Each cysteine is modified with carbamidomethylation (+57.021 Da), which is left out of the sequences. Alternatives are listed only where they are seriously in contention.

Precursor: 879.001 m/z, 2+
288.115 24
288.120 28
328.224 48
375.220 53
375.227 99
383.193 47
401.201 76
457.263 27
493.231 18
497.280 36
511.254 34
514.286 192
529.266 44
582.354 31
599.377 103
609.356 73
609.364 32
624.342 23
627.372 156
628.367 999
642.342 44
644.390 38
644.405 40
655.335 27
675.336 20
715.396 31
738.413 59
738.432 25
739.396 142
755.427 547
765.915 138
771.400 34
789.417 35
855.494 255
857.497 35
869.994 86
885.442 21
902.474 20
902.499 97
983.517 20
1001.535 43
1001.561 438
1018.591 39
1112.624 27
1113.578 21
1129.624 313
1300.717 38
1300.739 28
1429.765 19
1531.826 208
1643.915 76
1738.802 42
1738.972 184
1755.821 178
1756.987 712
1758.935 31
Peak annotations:
288.120,internal TEG
328.224,b3
375.227,y3
383.193,internal PGVE
401.201,internal ITEG
457.263,b4
514.286,b5
599.377,a6
609.364,b6-H2O
627.372,b6
628.367,y6
642.342,y12-NH3++
715.396,y13++
738.413,b7-NH3
739.396,y7-NH3
755.427,b7
765.915,y14++
855.494,y8
869.994,precursor-H2O++
902.499,b8
1001.561,b9
1112.624,y10-H2O
1113.578,y10-NH3
1129.624,b10
1300.717,y12
1429.765,y13
1643.915,y15
1756.987,precursor
Ranking:
1) IITEGLQFVQPGVEVK, secure, 99%
Modified residues: none
Elemental formula: C81H133N19O24
Calculated mass: 1755.9771 Da
Share of listed intensity explained: 78%
Bonds covered: 11 of 15
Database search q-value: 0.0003
Observed mass: 1755.987 Da

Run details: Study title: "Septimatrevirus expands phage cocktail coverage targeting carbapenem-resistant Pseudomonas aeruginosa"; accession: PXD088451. The protease here was trypsin. Instrument for these spectra: timsTOF HT.